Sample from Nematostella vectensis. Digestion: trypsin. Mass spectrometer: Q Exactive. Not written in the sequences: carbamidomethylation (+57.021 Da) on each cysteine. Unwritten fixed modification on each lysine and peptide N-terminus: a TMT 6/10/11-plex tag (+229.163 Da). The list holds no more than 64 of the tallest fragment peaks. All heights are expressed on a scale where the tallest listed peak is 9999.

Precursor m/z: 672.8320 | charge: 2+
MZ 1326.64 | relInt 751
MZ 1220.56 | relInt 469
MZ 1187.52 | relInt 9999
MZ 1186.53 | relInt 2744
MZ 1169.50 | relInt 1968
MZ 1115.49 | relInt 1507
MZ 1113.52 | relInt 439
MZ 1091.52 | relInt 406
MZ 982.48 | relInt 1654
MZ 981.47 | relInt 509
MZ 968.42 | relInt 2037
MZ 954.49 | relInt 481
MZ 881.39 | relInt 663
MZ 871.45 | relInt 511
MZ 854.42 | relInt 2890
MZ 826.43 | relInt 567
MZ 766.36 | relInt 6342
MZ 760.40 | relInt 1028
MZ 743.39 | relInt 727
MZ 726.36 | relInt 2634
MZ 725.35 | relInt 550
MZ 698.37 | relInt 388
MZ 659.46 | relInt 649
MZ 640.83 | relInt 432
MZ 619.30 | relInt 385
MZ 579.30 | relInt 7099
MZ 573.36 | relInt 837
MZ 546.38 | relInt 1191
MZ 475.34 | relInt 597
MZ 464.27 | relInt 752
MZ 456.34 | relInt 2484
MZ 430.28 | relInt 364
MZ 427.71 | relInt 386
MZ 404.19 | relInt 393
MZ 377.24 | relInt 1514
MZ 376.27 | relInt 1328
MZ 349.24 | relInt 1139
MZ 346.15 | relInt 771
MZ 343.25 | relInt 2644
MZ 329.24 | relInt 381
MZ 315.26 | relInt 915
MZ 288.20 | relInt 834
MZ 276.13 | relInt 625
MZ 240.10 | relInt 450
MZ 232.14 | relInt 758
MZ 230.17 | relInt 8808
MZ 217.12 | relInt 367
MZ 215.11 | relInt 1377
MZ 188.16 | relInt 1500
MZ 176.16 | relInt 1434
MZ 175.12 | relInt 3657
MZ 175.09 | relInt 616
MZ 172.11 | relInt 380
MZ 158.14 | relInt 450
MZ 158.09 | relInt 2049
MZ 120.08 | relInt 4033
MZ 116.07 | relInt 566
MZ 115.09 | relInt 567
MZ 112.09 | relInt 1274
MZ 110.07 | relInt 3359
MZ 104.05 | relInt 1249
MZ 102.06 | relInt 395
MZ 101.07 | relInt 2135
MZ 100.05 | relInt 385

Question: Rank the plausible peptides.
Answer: FSDFQQMGR (secure)

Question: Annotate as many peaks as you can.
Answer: 101.07 immonium Q; 104.05 immonium M; 112.09 immonium R-NH3; 120.08 immonium F; 158.09 y1-NH3; 175.12 y1; 215.11 y2-NH3; 230.17 cleaved tag; 232.14 y2; 276.13 int(FQ); 346.15 y3-NH3; 349.24 a1; 377.24 b1; 404.19 int(FQQ); 464.27 b2; 579.30 b3; 619.30 y5; 698.37 a4; 726.36 b4; 766.36 y6; 826.43 a5; 854.42 b5; 881.39 y7; 954.49 a6; 968.42 y8; 982.48 b6; 1113.52 b7

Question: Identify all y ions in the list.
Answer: y1, y2, y5, y6, y7 and y8.